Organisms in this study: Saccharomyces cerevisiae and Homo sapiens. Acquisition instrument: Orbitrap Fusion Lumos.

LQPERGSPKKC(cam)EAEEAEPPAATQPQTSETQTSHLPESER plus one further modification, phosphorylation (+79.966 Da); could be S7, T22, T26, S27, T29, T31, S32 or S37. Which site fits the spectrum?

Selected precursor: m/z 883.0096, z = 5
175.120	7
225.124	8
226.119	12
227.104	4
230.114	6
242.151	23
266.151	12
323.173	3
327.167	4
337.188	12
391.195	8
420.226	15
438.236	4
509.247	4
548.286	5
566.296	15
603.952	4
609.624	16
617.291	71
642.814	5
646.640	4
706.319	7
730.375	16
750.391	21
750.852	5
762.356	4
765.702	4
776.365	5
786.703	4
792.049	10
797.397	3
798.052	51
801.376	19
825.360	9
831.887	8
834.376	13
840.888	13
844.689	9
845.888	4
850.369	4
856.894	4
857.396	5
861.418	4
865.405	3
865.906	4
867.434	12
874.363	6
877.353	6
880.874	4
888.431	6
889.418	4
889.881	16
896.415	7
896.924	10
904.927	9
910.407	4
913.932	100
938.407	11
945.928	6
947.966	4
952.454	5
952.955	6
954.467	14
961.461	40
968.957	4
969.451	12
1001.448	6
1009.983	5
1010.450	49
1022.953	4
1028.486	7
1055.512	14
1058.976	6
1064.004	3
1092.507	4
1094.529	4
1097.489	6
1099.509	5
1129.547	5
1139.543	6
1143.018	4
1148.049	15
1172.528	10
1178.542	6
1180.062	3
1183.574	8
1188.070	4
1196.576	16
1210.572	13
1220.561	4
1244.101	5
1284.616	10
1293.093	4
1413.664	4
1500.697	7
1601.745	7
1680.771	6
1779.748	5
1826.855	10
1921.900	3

S7, not T22, is consistent with y22+++ at 798.052, y21++ at 1148.049 and y22++ at 1196.576. What is seen for y22+++ at 798.052, y14++ at 801.376 and y16++ at 913.932 fits S7 and does not fit T26. y22+++ at 798.052, y14++ at 801.376 and y16++ at 913.932 can be matched with the modification on S7, but not with it on S27. Site assignment: S7 (LQPERGS(ph)PKKC(cam)EAEEAEPPAATQPQTSETQTSHLPESER).

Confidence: 0.99
Ions assigned: 175.120 (y1); 391.195 (y3); 617.291 (y5); 730.375 (y6); 867.434 (y7); 954.467 (y8); 1055.512 (y9); 1183.574 (y10); 1284.616 (y11); 642.814 (y11++); 1413.664 (y12); 1500.697 (y13); 750.852 (y13++); 1601.745 (y14); 801.376 (y14++); 865.405 (y15++); 1826.855 (y16); 913.932 (y16++); 609.624 (y16+++); 1028.486 (y18++); 1064.004 (y19++); 1148.049 (y21++); 765.702 (y21+++); 1196.576 (y22++); 798.052 (y22+++); 242.151 (b2); 845.888 (b14++); 910.407 (b15++); 945.928 (b16++); 1010.450 (b17++); 1058.976 (b18++); 706.319 (b18+++); 1143.018 (b20++); 762.356 (b20+++); 1178.542 (b21++); 1293.093 (b23++); 856.894 (y15-NH3++); 904.927 (y16-H2O++); 968.957 (y17-H2O++); 969.451 (y17-NH3++); 1139.543 (y21-NH3++); 1188.070 (y22-NH3++); 225.124 (b2-NH3); 750.391 (b7-H3PO4); 861.418 (b15-H3PO4++); 1921.900 (b17-H3PO4); 961.461 (b17-H3PO4++); 1001.448 (b17-H2O++); 1009.983 (b18-H3PO4++); 1129.547 (b21-H3PO4++); 1220.561 (b22-NH3++); 1244.101 (b23-H3PO4++); 226.119 (QP internal); 227.104 (PE internal); 230.114 (TQ internal); 266.151 (PPA internal); 327.167 (TQP internal); 337.188 (PPAA internal); 438.236 (PPAAT internal); 566.296 (PPAATQ internal); 857.396 (y15-NH3++ M+1); 865.906 (y15++ M+1)